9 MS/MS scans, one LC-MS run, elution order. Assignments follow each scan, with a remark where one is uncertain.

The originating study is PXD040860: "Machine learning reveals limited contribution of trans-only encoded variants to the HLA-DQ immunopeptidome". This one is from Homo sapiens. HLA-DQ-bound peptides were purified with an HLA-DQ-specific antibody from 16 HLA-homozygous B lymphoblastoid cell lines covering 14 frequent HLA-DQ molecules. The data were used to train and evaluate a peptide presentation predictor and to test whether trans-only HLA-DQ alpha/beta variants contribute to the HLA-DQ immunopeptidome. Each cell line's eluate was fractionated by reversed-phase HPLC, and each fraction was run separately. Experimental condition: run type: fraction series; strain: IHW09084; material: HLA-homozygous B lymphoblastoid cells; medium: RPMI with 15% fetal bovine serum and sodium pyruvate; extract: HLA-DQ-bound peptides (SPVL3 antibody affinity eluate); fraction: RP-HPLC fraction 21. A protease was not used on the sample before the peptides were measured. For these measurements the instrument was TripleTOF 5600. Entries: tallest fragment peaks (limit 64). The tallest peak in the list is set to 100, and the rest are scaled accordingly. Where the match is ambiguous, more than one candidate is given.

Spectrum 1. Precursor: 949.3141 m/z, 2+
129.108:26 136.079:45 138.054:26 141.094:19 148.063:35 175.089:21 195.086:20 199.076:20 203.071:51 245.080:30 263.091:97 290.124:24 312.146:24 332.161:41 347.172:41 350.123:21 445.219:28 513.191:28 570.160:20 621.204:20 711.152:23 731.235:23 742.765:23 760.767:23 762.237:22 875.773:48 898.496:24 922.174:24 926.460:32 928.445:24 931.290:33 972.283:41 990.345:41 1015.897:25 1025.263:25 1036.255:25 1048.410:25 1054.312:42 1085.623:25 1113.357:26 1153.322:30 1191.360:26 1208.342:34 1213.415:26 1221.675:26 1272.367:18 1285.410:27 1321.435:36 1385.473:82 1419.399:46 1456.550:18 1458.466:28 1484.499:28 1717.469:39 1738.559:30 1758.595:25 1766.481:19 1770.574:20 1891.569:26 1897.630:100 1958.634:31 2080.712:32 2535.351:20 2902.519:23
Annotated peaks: no ion series assigned
Plausible peptides: none found
Observed mass: 1896.614 Da

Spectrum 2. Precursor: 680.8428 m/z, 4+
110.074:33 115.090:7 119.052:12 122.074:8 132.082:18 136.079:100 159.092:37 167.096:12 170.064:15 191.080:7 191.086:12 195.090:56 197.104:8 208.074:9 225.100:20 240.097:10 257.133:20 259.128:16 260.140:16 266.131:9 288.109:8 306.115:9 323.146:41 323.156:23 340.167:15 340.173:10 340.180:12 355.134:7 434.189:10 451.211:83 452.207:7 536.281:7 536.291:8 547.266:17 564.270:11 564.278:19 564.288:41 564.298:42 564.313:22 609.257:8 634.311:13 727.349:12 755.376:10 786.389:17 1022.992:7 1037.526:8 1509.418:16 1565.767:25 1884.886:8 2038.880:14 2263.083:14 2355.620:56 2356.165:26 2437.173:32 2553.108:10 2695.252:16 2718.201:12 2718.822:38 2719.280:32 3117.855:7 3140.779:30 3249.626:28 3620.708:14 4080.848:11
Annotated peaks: no ion series assigned
Plausible peptides: not identified
Observed mass: 2719.342 Da

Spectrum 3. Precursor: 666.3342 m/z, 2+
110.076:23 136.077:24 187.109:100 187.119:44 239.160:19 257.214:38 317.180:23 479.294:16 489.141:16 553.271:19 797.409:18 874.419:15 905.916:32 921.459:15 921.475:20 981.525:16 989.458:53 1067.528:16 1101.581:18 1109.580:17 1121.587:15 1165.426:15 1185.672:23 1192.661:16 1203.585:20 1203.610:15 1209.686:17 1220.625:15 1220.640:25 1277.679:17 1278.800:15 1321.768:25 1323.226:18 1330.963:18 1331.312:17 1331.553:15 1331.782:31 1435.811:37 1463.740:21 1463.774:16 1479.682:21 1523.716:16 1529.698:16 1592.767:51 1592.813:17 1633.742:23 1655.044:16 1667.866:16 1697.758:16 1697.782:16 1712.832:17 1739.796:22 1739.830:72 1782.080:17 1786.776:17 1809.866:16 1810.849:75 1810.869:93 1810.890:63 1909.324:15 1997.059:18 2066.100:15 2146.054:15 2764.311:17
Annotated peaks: no ion series assigned
Plausible peptides: no peptide assigned
Observed mass: 1330.654 Da

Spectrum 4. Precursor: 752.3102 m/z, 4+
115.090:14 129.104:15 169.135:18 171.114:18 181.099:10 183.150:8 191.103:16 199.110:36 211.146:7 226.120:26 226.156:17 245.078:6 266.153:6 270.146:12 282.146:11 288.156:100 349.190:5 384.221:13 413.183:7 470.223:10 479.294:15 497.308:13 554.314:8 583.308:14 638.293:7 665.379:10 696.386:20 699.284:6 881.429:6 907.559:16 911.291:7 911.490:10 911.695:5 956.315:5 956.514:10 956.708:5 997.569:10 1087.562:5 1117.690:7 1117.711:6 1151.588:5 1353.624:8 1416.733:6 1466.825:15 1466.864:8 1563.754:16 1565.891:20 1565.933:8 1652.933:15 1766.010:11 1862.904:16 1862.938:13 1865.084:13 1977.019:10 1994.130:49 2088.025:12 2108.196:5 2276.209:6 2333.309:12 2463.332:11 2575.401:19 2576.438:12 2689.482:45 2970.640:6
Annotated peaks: no ion series assigned
Plausible peptides: not identified
Observed mass: 3005.212 Da

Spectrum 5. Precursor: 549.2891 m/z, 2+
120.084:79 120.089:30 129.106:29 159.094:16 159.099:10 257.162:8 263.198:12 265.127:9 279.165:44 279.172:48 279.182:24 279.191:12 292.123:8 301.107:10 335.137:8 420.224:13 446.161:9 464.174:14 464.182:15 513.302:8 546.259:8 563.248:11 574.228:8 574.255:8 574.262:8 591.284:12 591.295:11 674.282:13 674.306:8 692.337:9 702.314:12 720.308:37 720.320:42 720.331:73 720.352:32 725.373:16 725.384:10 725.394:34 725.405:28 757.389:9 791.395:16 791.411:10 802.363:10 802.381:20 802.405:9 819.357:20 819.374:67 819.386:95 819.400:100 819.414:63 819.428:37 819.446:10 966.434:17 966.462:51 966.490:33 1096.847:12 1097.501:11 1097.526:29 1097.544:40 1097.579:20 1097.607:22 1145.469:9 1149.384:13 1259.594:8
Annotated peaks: 257.162 [b2], 279.172 [y2], 335.137 [int. YGN], 420.224 [b3], 464.174 [int. YGNE], 574.262 [b5-NH3], 591.284 [b5], 692.337 [a6], 702.314 [b6-H2O], 720.331 [b6], 802.381 [b7-NH3], 819.400 [b7], 966.462 [b8]
Plausible peptides:
1) KQYGNEVFL, probable
Error: +7.6 ppm
From protein: T-complex protein 1 subunit theta (CCT8, P50990)
Observed mass: 1096.564 Da
Residues whose order the peaks leave open: K1-Q2, G4-N5

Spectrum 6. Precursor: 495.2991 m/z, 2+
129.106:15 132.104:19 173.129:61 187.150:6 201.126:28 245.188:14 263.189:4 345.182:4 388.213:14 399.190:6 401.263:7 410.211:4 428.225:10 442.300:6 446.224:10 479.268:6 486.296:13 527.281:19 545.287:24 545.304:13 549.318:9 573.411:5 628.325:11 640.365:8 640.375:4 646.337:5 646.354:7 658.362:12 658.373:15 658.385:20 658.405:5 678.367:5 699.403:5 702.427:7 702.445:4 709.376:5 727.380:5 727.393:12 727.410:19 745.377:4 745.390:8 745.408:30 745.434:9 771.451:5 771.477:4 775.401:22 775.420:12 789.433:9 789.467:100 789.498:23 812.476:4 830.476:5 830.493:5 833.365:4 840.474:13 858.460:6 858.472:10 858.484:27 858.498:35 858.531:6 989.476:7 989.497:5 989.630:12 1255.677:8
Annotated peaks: 132.104 [y1], 173.129 [a2], 201.126 [b2], 245.188 [y2], 399.190 [b4-H2O], 446.224 [int. SEKT], 486.296 [parent-H2O++], 527.281 [b5-H2O], 545.287 [b5], 573.411 [y5], 628.325 [b6-H2O], 646.337 [b6], 702.445 [y6], 727.393 [b7-H2O], 745.408 [b7], 771.451 [y7-H2O], 789.467 [y7], 840.474 [b8-H2O], 858.498 [b8]
Plausible peptides:
1) SLSEKTVLL, probable
Error: +3.2 ppm
Observed mass: 988.584 Da
Residues whose order the peaks leave open: S1-L2

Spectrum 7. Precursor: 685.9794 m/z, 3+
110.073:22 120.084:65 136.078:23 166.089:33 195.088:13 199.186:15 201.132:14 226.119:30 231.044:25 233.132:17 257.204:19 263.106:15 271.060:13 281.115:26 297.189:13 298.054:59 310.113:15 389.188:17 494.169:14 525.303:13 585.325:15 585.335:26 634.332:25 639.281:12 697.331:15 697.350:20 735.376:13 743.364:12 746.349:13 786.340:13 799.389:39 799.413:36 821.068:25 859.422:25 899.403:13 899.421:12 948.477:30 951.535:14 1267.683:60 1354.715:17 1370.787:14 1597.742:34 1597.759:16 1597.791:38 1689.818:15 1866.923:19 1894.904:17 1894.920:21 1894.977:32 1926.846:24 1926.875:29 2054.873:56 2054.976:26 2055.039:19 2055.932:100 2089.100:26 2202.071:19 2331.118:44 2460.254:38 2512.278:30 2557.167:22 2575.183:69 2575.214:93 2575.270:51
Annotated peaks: no ion series assigned
Plausible peptides: no confident match
Observed mass: 2054.916 Da

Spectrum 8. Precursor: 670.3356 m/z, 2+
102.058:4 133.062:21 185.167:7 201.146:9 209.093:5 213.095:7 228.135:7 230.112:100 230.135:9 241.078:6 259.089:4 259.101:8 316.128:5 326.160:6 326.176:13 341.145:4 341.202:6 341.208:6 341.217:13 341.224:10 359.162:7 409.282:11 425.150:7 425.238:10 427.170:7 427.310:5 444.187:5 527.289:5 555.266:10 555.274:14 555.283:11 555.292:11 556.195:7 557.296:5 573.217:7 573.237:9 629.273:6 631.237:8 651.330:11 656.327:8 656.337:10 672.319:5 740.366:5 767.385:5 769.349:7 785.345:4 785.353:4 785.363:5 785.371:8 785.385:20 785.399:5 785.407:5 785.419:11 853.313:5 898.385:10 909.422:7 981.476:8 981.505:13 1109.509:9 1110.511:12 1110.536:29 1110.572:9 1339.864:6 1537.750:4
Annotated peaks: 133.062 [y1], 185.167 [a2], 228.135 [int. VQ], 230.112 [y2], 259.089 [int. EE], 316.128 [int. WE], 341.145 [y3-H2O], 341.217 [b3], 359.162 [y3], 444.187 [int. QWE], 527.289 [b4], 555.274 [y5], 656.337 [b5], 767.385 [b6-H2O], 785.385 [b6], 981.505 [b8], 1109.509 [y9-H2O], 1110.511 [y9-H2O isotope], 1110.536 [b9]
Plausible peptides:
1) IVQWEEPVEPN, confident
Error: +8.3 ppm
From protein: Receptor-type tyrosine-protein phosphatase S (PTPRS, Q13332)
Observed mass: 1338.657 Da
Residues whose order the peaks leave open: I1-Q3, P7-V8

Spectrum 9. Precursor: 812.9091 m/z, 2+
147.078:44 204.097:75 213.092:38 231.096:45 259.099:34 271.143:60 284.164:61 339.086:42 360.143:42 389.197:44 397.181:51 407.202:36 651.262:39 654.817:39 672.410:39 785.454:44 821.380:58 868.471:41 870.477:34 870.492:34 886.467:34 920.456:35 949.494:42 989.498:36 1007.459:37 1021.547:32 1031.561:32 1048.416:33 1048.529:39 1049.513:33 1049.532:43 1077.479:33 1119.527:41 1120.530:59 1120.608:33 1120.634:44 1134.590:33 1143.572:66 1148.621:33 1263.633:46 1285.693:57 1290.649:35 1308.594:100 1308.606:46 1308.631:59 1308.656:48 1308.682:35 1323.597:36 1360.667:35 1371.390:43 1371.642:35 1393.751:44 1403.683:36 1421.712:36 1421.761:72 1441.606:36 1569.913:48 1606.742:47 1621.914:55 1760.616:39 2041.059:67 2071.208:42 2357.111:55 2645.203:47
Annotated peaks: no ion series assigned
Plausible peptides: unknown
Observed mass: 1623.804 Da